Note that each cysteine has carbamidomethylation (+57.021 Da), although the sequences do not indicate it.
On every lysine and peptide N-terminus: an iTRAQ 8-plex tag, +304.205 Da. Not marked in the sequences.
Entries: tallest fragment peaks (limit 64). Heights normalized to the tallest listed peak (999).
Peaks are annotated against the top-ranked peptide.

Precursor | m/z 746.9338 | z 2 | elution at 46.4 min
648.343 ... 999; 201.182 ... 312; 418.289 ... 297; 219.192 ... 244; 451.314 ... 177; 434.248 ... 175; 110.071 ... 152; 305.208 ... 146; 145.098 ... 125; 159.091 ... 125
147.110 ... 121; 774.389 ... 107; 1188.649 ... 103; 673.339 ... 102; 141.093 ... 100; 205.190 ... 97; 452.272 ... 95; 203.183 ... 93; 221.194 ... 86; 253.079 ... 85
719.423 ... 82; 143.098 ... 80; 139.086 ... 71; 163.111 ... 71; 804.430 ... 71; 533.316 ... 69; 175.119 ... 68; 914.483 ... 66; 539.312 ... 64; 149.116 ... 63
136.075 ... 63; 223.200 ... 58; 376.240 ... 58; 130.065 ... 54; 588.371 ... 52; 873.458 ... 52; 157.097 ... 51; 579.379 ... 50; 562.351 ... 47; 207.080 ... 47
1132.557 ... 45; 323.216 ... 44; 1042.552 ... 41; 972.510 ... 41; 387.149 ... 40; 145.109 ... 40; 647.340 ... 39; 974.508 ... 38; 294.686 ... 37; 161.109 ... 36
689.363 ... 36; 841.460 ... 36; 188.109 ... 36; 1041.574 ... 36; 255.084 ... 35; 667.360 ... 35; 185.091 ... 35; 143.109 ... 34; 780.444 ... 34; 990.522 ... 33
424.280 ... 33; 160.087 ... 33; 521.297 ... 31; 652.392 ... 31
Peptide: none found
Neutral mass: 1491.853 Da

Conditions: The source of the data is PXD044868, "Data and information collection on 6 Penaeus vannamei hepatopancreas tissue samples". Sample origin: Penaeus vannamei. Recorded for this sample: material: hepatopancreas; treatment: white spot syndrome virus infection; time: 12 h post infection. For digestion, trypsin was used. Instrument | Q Exactive HF.